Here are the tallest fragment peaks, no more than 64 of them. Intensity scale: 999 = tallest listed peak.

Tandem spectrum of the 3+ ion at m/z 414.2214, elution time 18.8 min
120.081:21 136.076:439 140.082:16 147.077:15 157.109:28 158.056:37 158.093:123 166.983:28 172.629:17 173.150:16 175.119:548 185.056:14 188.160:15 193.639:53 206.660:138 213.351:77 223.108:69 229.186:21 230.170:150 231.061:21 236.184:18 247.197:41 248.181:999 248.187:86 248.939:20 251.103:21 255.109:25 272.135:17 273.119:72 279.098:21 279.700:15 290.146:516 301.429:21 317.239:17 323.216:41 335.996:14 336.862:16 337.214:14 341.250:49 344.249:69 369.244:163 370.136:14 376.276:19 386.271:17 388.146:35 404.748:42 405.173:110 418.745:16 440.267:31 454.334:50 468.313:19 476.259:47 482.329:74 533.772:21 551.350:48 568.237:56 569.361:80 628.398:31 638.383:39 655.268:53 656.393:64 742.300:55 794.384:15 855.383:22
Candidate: (+229.16)-RISSYDDR
P(correct): 99%
Modifications: a TMT 6/10/11-plex tag on the N-terminus
Calculated mass: 1239.6411 Da
Bonds covered: 7 of 7
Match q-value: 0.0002
Protein: Protein KHNYN (Khnyn, Q80U38)
Species: Mus musculus
Measured neutral mass: 1239.642 Da
Stretches of unproven order: none
Annotated peaks:
* 175.119 = y_1
* 290.146 = y_2
* 405.173 = y_3
* 568.237 = y_4
* 655.268 = y_5
* 742.300 = y_6
* 855.383 = y_7
* 386.271 = b_1
* 193.639 = b_1++
* 337.214 = b_4++
* 418.745 = b_5++
* 476.259 = b_6++
* 533.772 = b_7++
* 157.109 = y_1-H2O
* 158.093 = y_1-NH3
* 272.135 = y_2-H2O
* 273.119 = y_2-NH3
* 388.146 = y_3-NH3
* 482.329 = b_2-NH3
* 569.361 = b_3-NH3
* 656.393 = b_4-NH3
* 223.108 = int SY-CO
* 231.061 = int DD
* 251.103 = int SY
* 279.098 = int YD
* 136.076 = imm(Y)
* 230.170 = tag ion

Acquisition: Species of origin: Mus musculus. Sample details: run type: fraction series; material: hippocampus; time: 12 months of age; extract: RIPA-insoluble fraction (8 M urea, 2% SDS); tmt mix: wild type and N40K transgenic; fraction: 33. The protease here was trypsin. MS/MS on Q Exactive HF, fragmentation by HCD.